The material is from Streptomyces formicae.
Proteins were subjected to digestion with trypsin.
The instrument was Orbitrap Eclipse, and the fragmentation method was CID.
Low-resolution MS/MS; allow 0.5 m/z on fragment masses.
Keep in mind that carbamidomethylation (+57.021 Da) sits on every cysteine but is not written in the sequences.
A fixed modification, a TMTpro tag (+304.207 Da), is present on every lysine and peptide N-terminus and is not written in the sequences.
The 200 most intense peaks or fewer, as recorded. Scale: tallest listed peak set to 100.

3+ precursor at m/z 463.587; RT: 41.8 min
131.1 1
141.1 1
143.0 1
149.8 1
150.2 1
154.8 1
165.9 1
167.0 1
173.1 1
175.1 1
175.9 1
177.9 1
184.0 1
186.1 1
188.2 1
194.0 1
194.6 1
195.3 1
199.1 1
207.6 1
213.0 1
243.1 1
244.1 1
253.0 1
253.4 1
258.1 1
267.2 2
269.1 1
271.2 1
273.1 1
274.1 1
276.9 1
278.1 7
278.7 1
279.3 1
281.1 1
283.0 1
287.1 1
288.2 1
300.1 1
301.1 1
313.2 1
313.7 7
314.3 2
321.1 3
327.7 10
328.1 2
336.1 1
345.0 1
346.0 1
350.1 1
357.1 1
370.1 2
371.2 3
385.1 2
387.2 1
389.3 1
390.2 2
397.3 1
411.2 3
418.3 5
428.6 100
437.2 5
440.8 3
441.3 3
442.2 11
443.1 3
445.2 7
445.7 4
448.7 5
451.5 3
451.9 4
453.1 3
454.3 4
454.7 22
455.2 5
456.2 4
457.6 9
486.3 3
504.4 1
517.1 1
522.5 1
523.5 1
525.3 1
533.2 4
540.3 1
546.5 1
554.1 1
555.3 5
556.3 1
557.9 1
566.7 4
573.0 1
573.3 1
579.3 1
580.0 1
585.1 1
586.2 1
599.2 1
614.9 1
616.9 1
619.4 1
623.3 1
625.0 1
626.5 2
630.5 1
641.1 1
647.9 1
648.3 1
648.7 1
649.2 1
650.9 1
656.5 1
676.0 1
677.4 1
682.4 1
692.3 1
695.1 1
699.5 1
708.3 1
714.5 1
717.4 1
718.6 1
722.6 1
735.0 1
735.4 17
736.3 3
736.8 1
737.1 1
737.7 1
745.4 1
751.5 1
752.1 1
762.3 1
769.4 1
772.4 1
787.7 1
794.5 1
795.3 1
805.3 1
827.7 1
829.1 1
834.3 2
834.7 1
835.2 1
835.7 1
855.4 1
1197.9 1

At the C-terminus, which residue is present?
Arginine, symbol R.

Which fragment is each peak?
mz,ion
418.3,y(4)
533.2,y(5)
267.2,y(5)++
735.4,y(7)
442.2,b(1)
555.3,b(2)
278.1,b(2)++
327.7,b(3)++
371.2,b(4)++
428.6,b(5)++
486.3,b(6)++
626.5,a(3)
457.6,prec-H2O+++
443.1,b(1) iso1
556.3,b(2) iso1
736.3,y(7) iso1

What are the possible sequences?
1) HLVSDDGSVR (99%)

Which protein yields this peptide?
Tellurium resistance protein TerD (KY5_1896c, A0A291Q650), residues 68 to 77 (not unique: other genes encoding it, 1).

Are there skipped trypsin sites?
Missed cleavages: none.

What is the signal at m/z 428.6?
Identity of m/z 428.6: b(5)++ - the first 5 residues (HLVSD), charge 2+.

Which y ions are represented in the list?
y4, y5 and y7.